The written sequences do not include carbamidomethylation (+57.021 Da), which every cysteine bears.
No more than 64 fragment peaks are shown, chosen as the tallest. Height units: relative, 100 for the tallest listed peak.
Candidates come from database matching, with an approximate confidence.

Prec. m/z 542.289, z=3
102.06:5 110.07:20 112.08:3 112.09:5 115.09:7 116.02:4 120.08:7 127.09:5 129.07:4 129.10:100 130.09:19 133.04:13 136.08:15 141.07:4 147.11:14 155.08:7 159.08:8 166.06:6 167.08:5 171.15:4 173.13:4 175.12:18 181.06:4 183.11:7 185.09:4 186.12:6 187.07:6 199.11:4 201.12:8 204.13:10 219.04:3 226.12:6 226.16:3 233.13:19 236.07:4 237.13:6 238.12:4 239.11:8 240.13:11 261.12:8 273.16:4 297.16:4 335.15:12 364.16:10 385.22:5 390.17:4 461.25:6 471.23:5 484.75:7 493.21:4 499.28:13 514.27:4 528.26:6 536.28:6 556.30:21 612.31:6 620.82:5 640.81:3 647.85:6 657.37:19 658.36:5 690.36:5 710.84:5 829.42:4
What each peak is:
y1+ 175.12
y4+ 461.25
y6+ 657.37
y11++ 556.30
y12++ 620.82
y14+++ 499.28
b3+ 385.22
b4+ 514.27
b9++ 484.75
y12-NH3++ 612.31
y13-NH3++ 690.36
b5-H2O++ 297.16
a1+ 102.06
a2+ 201.12
prec-H2O+++ 536.28
imm R-NH3 112.09
Possible sequences:
- EVREPGGSRPVSAQR (confidence 90%)
Monoisotopic mass: 1623.8441 Da; Share of listed intensity explained: 24%; Precursor neutral mass: 1623.845 Da; Residues whose order the peaks leave open: V2-R3, P5-R9, P10-V11, S12-Q14

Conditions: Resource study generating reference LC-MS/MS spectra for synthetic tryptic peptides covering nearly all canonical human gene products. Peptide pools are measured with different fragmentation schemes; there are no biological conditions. MS/MS fragmentation: HCD. Source: synthetic peptides.